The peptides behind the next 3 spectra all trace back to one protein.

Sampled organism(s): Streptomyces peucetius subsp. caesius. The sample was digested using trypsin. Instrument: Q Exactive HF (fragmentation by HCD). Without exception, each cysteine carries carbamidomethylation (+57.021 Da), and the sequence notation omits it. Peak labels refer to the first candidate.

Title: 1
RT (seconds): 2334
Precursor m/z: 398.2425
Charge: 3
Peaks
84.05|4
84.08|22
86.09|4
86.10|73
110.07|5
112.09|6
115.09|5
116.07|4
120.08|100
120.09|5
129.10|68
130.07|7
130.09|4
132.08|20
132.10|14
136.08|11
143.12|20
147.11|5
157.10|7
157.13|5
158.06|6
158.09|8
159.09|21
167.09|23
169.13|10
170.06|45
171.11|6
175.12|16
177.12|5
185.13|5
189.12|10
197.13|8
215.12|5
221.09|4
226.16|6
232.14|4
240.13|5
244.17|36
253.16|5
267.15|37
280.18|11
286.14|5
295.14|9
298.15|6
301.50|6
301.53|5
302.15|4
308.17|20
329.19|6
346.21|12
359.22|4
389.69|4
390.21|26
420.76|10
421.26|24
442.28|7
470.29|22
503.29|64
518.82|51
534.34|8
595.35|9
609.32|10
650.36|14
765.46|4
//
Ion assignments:
175.12  y1
329.19  y3
442.28  y4
420.76  y7^2
470.29  y8^2
518.82  y9^2
346.21  y9^3
157.10  b2
158.09  y1-17
129.10  a2
226.16  a3
84.05  imm. E-18
86.10  imm. L/I
112.09  imm. R-17
Interpretation: GVPVRIEIGPR, 90%

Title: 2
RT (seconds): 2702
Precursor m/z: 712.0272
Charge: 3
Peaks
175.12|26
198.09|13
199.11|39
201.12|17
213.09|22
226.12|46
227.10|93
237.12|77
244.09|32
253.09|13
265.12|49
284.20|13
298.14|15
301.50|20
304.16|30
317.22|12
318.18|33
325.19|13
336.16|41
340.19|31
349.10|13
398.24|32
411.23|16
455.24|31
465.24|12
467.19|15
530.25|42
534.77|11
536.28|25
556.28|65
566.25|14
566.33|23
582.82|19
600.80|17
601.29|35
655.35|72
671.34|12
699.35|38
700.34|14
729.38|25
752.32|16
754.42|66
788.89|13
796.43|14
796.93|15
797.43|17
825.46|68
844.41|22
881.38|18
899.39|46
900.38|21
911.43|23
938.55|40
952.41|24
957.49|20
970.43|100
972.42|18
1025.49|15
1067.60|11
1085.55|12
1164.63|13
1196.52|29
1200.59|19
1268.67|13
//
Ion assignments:
318.18  y4
455.24  y5
556.28  y6
655.35  y7
754.42  y8
825.46  y9
938.55  y10
582.82  y12^2
467.19  b4
752.32  b7
899.39  b8
970.43  b9
1196.52  b11
881.38  b8-18
952.41  b9-18
284.20  internal-LAV
298.14  internal-APE
340.19  internal-PEL
411.23  internal-APEL
Interpretation: EAEHVEGFAPELAVVTHGGGK, 99%

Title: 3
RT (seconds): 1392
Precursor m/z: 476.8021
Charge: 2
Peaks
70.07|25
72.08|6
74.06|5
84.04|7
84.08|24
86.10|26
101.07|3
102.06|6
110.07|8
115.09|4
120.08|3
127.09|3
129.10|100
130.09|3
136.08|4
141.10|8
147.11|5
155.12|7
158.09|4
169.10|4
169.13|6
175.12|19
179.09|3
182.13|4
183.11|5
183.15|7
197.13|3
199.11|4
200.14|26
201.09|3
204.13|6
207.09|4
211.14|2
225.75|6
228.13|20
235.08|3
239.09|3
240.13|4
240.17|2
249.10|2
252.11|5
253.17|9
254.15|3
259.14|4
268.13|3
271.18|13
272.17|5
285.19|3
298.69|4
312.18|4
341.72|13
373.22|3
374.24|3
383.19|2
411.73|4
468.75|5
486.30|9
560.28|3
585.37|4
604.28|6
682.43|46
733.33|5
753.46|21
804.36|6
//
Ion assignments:
175.12  y1
272.17  y2
373.22  y3
486.30  y4
585.37  y5
682.43  y6
341.72  y6^2
753.46  y7
200.14  b2
271.18  b3
158.09  y1-17
182.13  b2-18
183.11  b2-17
253.17  b3-18
254.15  b3-17
141.10  internal-AP-28
169.10  internal-AP
169.13  internal-PV-28
197.13  internal-PV
199.11  internal-TP
70.07  imm. P
72.08  imm. V
74.06  imm. T
84.08  imm. K-17
86.10  imm. L/I
Interpretation: AKAPVLTPR, 99%

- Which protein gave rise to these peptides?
  Proline--tRNA ligase (proS, A0ABY6ICD6).

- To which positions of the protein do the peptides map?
  AKAPVLTPR (2-10), EAEHVEGFAPELAVVTHGGGK (80-100), GVPVRIEIGPR (340-350).

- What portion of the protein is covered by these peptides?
  41 of the 470 residues, or 9%.